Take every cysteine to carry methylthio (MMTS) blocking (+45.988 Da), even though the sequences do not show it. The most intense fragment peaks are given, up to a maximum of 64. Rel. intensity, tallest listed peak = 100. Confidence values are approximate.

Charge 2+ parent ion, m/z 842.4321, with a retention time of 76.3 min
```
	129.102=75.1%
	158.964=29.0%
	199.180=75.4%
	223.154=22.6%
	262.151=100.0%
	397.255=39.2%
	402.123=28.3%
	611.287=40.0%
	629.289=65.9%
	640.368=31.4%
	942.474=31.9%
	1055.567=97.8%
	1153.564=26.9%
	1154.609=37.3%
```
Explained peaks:
y_1-H2O+: 129.10
y_3+: 397.26
b_4+: 402.12
b_6-H2O+: 611.29
b_6+: 629.29
y_8+: 942.47
y_9+: 1055.57
Sequence: DGNDKVLEDSTIHIK
Posterior probability: 0.90
Close rivals: none in contention
Molecular formula: C71H118N20O27 | Calculated monoisotopic mass: 1682.8475 Da | Share of listed intensity explained: 54% | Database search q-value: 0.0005 | From protein: Squalene epoxidase ERG1 (ERG1, P32476) | Position in protein: 121-135 | Protein's organism: Saccharomyces cerevisiae | Observed mass: 1682.850 Da | Order not fixed by the main ion series: D1-D4, K5-V6, E8-I12, H13-K15

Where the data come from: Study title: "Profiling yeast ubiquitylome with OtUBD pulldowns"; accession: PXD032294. The biological material was derived from Saccharomyces cerevisiae. Conditions of this sample: material: whole cell lysate, affinity pulldown eluate; medium: YPD; time: mid-exponential phase. enzyme=trypsin. The data come from Q Exactive.